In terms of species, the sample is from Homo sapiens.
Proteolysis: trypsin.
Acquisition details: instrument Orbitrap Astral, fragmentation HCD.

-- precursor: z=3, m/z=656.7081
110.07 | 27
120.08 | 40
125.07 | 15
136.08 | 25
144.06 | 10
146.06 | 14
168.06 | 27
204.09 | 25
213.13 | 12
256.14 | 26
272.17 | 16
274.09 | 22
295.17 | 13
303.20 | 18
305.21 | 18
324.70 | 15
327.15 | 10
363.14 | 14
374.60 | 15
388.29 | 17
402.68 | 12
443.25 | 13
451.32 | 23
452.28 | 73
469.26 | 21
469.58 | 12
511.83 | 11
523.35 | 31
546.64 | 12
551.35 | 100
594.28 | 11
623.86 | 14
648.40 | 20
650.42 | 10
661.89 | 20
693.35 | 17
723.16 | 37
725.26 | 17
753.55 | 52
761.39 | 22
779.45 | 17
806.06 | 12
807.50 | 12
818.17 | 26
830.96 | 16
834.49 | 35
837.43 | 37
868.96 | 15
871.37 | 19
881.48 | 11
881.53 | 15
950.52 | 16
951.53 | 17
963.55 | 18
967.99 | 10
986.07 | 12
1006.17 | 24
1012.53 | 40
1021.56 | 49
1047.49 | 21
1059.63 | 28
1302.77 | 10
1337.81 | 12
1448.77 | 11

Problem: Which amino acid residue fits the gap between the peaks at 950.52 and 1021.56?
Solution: The residue mass of alanine (A) is 71.04, which matches the gap of 71.04.

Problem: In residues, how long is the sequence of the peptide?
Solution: Length: 14 residues.

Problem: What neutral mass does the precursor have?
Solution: 1967.102 Da, from (m/z − 1.00728) × 3.

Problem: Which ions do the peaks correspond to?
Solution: {"110.07": "imm(H)", "120.08": "imm(F)", "272.17": "y2", "305.21": "cleaved tag", "452.28": "b1", "523.35": "a2", "551.35": "b2", "648.40": "b3", "834.49": "b4", "837.43": "y7", "950.52": "y8", "951.53": "y8+i", "1021.56": "y9"}

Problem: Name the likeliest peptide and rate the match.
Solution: (+304.21)-FVPWIALNLSHNPR, 0.99